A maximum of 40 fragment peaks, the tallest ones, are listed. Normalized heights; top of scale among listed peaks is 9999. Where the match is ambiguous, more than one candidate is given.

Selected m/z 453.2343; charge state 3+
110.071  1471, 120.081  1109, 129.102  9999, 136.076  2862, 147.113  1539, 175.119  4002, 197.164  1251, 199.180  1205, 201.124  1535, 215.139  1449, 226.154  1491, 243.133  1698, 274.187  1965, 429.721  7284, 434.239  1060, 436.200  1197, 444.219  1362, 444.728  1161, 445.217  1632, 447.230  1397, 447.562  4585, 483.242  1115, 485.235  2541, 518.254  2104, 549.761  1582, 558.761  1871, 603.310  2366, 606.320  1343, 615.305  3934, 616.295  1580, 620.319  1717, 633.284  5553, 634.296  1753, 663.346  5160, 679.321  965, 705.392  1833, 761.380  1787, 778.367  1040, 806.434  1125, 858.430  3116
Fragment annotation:
175.119 y_1+ +R
274.187 y_2+ +V
518.254 y_4+ +DE
633.284 y_5+ +D
761.380 y_6+ +K
858.430 y_7+ +P
429.721 y_7++
558.761 y_9++ +EE
615.305 y_10++ +I
485.235 y_8-H2O++
549.761 y_9-H2O++
483.242 b_4-NH3+
447.230 parent-H2O+++
447.562 parent-NH3+++
215.139 int. IE-CO
226.154 int. PK
243.133 int. IE
Proposed peptide: KIEEPKDDEVR
Confidence: 0.90
Formula: C57H96N16O22
Mass error: -5.5 ppm
Explained intensity: 51%
Bond coverage: 8 of 10
Protein: L-threonine 3-dehydrogenase (Celly_0408, F0RIB7)
Position in protein: 18-28
Order taken from the database: D8-E9

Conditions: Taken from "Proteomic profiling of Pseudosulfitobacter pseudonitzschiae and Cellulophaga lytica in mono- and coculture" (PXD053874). The study's record names Cellulophaga lytica and Pseudosulfitobacter pseudonitzschiae. The sample: material: cells from agar colonies; medium: RMAR agar (1.2% agar). Enzyme: trypsin. Spectra were acquired by HCD fragmentation; the instrument was Orbitrap Exploris 480.